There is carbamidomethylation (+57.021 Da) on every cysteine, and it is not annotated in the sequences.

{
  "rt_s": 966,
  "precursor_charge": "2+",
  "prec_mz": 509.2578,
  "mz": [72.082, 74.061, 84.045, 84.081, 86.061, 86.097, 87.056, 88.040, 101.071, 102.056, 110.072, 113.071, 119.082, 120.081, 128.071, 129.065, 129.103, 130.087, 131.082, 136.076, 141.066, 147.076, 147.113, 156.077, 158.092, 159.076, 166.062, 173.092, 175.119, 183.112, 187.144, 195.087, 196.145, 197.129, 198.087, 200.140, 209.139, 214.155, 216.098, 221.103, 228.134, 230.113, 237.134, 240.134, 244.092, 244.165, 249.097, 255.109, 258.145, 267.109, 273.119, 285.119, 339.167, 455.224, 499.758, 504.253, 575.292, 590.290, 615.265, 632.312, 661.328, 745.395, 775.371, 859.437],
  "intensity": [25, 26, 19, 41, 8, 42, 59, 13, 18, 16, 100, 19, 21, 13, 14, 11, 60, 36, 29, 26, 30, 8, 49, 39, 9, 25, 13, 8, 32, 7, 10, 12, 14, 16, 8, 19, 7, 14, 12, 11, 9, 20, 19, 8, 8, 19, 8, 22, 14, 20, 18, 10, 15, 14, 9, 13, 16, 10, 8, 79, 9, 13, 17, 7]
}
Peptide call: GTNLGANTNR - very high
PTMs: none
Chemical formula: C39H68N16O16
Mass error: +1.1 ppm
Matched intensity: 32%
Backbone bonds with an ion: 6 of 9
Source protein: CX domain-containing protein (CELE_H06I04.6, C7GIK1)
Protein's organism: Caenorhabditis elegans
Order taken from the database: G1-T2, N7-N9
Annotation:
* 632.312 = y(6)
* 87.056 = imm N
* 86.097 = imm L/I
* 175.119 = y(1)
* 141.066 = b(2)-H2O
* 131.082 = a(2)
* 74.061 = imm T
* 159.076 = b(2)
* 255.109 = b(3)-H2O
* 273.119 = b(3)
* 575.292 = y(5)
* 504.253 = y(4)
* 745.395 = y(7)
* 158.092 = y(1)-NH3
* 859.437 = y(8)

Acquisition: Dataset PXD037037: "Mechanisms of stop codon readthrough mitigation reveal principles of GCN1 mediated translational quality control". The study covers Caenorhabditis elegans and Homo sapiens. Protease used: trypsin. Mass spectrometer Q Exactive HF, fragmentation HCD.